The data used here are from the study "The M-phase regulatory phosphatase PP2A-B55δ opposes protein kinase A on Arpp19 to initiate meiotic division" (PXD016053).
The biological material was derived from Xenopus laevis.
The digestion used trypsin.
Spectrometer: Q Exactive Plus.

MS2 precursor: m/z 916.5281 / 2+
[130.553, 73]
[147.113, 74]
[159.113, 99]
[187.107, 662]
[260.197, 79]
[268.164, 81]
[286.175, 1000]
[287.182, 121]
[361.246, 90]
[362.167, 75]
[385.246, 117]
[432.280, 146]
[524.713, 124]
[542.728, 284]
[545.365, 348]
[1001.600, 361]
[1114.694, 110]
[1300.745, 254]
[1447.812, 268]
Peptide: SVVVFDALSQQILATLK
Certainty: 0.99
Modified residues: none | Monoisotopic mass: 1831.0455 Da | Intensity explained: 84% | Backbone bonds with an ion: 11 of 16
Explained peaks:
147.113,y1
260.197,y2
361.246,y3
432.280,y4
545.365,y5
1001.600,y9
1114.694,y10
1300.745,y12
1447.812,y13
187.107,b2
286.175,b3
385.246,b4
268.164,b3-H2O
159.113,a2